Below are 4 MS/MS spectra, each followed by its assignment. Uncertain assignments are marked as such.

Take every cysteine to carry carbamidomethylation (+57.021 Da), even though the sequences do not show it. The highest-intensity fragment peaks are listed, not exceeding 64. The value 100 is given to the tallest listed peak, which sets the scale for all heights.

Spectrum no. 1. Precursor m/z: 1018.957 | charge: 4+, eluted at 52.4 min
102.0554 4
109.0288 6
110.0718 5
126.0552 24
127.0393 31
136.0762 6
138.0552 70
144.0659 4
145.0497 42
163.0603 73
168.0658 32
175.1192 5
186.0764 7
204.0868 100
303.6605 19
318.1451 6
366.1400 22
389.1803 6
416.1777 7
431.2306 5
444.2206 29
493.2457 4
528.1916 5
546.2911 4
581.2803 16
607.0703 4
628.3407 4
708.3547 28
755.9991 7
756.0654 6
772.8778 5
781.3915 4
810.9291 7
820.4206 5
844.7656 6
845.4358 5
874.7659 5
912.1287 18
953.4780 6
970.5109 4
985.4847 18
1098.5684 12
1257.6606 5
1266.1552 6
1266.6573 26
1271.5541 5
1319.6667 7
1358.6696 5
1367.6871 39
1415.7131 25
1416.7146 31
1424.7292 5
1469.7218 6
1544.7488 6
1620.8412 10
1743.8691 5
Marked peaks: immonium E (102.0554), immonium H (110.0718), immonium Y (136.0762), HexNAc fragment oxonium (138.0552), HexNAc fragment oxonium (144.0659), HexNAc-2H2O oxonium (168.0658), y1 (175.1192), HexNAc-H2O oxonium (186.0764), HexNAc oxonium (204.0868), internal-PGY (318.1451), HexHexNAc oxonium (366.1400), internal-PGYL (431.2306), y4 (444.2206), y9++ (493.2457), Hex2HexNAc oxonium (528.1916), y5 (581.2803), y13++ (708.3547), y14++ (772.8778), y7 (781.3915), Y1+++ (912.1287), y17++ (953.4780), y9 (985.4847), y10 (1098.5684), Y0++ (1266.1552), Y0++ 13C (1266.6573), Y1++ (1367.6871), y13 (1415.7131), b13-NH3 (1416.7146), y14 (1544.7488)
Proposed peptide: LPN(HexNAc2Hex7)STIYVVEPGYLGFTVHPGDR at M+1
Match probability: 90%

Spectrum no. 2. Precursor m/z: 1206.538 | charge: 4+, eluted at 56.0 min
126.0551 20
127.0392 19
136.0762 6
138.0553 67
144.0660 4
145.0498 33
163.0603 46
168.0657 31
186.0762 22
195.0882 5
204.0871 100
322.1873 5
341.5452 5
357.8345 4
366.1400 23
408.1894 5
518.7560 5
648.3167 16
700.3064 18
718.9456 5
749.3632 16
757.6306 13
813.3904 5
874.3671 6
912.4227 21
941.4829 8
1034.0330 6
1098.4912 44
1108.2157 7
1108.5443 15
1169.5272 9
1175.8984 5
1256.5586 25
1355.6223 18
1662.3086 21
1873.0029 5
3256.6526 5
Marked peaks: immonium Y (136.0762), HexNAc fragment oxonium (138.0553), HexNAc fragment oxonium (144.0660), HexNAc-2H2O oxonium (168.0657), HexNAc-H2O oxonium (186.0762), b2 (195.0882), HexNAc oxonium (204.0871), y2 (322.1873), HexHexNAc oxonium (366.1400), y4 (648.3167), b6 (700.3064), y5 (749.3632), b7 (813.3904), y6 (912.4227), b8 (941.4829), y8 (1098.4912), Y1+++ (1108.2157), Y1+++ 13C (1108.5443), y9 (1169.5272), Y2+++ (1175.8984), y10 (1256.5586), y11 (1355.6223)
Proposed peptide: HGNLYDLKPLGLN(HexNAc2Hex8)DTIVSAGEYTYYFR at M+1
Match probability: 90%

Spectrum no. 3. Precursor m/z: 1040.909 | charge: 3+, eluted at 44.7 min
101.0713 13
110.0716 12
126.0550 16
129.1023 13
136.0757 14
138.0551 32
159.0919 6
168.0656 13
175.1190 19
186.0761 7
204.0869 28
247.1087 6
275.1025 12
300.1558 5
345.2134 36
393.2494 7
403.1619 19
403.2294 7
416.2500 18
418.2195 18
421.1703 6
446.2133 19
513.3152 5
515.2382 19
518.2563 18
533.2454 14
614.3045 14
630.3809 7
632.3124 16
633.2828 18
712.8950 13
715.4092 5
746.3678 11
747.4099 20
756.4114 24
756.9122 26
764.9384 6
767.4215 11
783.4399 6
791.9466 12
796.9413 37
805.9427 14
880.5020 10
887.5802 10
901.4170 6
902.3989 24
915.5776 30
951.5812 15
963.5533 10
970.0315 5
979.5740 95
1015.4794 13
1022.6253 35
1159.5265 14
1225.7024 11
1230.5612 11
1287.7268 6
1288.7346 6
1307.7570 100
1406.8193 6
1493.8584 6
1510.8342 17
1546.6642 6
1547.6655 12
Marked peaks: none made
Proposed peptide: no confident match

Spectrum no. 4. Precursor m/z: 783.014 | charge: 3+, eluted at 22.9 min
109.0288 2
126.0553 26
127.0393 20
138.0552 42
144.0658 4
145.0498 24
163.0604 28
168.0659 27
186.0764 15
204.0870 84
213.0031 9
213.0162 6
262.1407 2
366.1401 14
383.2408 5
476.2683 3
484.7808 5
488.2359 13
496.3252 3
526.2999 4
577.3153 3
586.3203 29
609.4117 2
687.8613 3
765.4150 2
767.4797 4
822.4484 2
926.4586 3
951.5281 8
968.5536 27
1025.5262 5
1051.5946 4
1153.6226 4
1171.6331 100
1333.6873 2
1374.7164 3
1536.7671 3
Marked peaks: HexNAc fragment oxonium (138.0552), HexNAc fragment oxonium (144.0658), HexNAc-2H2O oxonium (168.0659), HexNAc-H2O oxonium (186.0764), HexNAc oxonium (204.0870), HexHexNAc oxonium (366.1401), y3 (383.2408), Y0++ (484.7808), y4 (496.3252), b6 (586.3203), y5 (609.4117), Y2++ (687.8613), y7 (767.4797), b8 (822.4484), Y0 (968.5536), Y1 (1171.6331), Y2 (1374.7164), Y3 (1536.7671)
Proposed peptide: SN(HexNAc2Hex6)GTIIHVK
Match probability: 90%

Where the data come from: The digest was prepared with trypsin. These are HCD spectra.